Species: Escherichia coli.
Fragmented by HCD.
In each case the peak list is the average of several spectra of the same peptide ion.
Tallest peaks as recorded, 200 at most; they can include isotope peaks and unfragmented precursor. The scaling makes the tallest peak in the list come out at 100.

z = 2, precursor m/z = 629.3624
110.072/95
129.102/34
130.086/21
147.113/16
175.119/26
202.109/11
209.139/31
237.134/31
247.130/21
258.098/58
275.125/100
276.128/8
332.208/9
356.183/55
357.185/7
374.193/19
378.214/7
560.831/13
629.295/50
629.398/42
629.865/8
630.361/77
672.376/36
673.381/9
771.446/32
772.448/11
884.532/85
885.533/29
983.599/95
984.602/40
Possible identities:
- HHVLVGGNAVVR (99%)
Formula: C55H92N20O14
Calculated monoisotopic mass: 1256.7102 Da
Explained intensity: 69%
Bonds covered: 6 of 11
Source protein: Uncharacterized acetyltransferase YdcK (ydcK, P76100)
Matched peaks: b2 = 275.125, y10 = 983.599, immonium H = 110.072, y9 = 884.532, b3-H2O = 356.183, y10 isotope = 984.602, y7 = 672.376, y8 = 771.446, int HV = 237.134, int HV-CO = 209.139, y9 isotope = 885.533, y1 = 175.119, a2 = 247.130, b3 = 374.193, y11 2+ = 560.831, y8 isotope = 772.448, y7 isotope = 673.381, b2 isotope = 276.128, b3-H2O isotope = 357.185